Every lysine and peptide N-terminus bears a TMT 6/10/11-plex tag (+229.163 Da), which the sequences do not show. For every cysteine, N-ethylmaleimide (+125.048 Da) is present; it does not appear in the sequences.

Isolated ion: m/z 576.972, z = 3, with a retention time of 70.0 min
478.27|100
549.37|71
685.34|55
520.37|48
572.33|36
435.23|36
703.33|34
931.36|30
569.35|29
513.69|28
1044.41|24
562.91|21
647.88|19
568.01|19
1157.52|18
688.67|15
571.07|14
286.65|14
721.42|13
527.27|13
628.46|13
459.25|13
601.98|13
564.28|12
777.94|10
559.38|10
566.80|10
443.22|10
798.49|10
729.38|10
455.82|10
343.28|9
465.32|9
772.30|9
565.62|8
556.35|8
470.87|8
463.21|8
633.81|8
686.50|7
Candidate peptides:
  TQDECILHFLR (99%)
Modifications: only the fixed ones
Elemental formula: C74[13C]4H122N19[15N]O22S
Calculated mass: 1727.8868 Da
Share of listed intensity explained: 49%
Cleavages seen: 8 of 10
Measured neutral mass: 1727.894 Da
Peaks accounted for:
478.27|100 [unknown]
549.37|71 [unknown]
685.34|55 [y5]
520.37|48 [unknown]
572.33|36 [y4]
435.23|36 [y3]
703.33|34 [b4]
931.36|30 [b5]
569.35|29 [y8-H2O++]
513.69|28 [y7++ or b6-H2O++]
1044.41|24 [b6]
562.91|21 [unknown]
647.88|19 [b8++]
568.01|19 [unknown]
1157.52|18 [b7]
688.67|15 [unknown]
571.07|14 [parent-H2O+++]
286.65|14 [y4++]
721.42|13 [b9++]
527.27|13 [unknown]
628.46|13 [unknown]
459.25|13 [b2]
601.98|13 [unknown]
564.28|12 [unknown]
777.94|10 [b10++]
559.38|10 [unknown]
566.80|10 [unknown]
443.22|10 [unknown]
798.49|10 [y6]
729.38|10 [unknown]
455.82|10 [unknown]
343.28|9 [y5++]
465.32|9 [unknown]
772.30|9 [unknown]
565.62|8 [unknown]
556.35|8 [b3-H2O]
470.87|8 [unknown]
463.21|8 [unknown]
633.81|8 [unknown]
686.50|7 [y5 M+1]

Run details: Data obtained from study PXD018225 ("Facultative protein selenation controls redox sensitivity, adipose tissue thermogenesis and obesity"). This one is from Mus musculus. Proteins were subjected to digestion with trypsin. Fragment spectra were generated by CID and measured on LTQ Orbitrap Velos. MS2 resolution: low (0.5 m/z tolerance).